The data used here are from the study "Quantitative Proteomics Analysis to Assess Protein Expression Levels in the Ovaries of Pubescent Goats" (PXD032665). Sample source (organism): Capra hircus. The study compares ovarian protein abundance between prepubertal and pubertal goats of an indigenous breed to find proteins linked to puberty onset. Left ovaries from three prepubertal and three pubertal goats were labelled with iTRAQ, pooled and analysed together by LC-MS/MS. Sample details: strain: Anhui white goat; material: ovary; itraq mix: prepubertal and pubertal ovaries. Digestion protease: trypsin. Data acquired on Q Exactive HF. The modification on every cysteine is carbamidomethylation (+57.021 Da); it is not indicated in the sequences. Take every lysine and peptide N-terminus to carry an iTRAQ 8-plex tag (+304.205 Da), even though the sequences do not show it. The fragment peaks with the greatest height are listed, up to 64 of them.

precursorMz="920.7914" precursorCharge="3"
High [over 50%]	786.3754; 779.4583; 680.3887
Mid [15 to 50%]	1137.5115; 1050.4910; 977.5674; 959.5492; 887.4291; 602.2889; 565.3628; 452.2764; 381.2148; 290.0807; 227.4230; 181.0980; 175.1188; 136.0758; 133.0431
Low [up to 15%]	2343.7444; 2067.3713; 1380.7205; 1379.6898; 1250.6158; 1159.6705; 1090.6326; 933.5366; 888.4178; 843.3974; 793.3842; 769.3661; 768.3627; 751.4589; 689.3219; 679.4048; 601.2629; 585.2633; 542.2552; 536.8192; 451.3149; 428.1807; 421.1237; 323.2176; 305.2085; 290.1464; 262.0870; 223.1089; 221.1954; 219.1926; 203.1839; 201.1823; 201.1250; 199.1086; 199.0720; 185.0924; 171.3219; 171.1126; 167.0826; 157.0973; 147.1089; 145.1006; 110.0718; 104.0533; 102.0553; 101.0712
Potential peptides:
* FIDVPTLCEMLSYTPSPSQDR (prob. 0.99)
Mods: only the fixed ones
Precursor error: +2.6 ppm
Residues the ladder does not order: P5-T6, C8-M10, P17-Q19
Peak annotations:
Q immonium 101.0712
E immonium 102.0553
M immonium 104.0533
C(cam) immonium 133.0431
Y immonium 136.0758
internal-PS-CO 157.0973
internal-PS-H2O 167.0826
internal-PT-CO 171.1126
y1 175.1188
internal-PT-H2O 181.0980
internal-PS 185.0924
internal-PT 199.1086
internal-LS 201.1250
internal-CE-CO 262.0870
internal-CE 290.0807
y2 290.1464
internal-CEM 421.1237
internal-PSQD 428.1807
b1 452.2764
b2 565.3628
y5-NH3 585.2633
internal-PTLCE 601.2629
y5 602.2889
b3 680.3887
y6 689.3219
y7-H2O 768.3627
b4 779.4583
y7 786.3754
y8 887.4291
b6-H2O 959.5492
b6 977.5674
y9 1050.4910
b7 1090.6326
y10 1137.5115
y11 1250.6158